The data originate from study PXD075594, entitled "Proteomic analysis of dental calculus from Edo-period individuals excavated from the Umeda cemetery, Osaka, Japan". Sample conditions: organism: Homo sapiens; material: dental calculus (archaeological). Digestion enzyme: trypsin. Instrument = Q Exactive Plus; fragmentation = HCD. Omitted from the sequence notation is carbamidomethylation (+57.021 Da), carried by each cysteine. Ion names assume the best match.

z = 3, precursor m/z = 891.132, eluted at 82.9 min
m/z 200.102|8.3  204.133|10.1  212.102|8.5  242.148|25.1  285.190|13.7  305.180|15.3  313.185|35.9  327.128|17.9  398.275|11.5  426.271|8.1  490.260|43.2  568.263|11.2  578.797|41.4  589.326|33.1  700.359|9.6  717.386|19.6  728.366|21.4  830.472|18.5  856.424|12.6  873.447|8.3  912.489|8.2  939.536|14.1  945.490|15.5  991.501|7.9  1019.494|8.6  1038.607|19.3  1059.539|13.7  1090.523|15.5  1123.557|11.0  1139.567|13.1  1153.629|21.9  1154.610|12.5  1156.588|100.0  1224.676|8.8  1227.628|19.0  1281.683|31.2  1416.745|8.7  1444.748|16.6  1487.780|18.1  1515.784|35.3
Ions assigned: none
Possible sequences: unassigned
Measured neutral mass: 2670.374 Da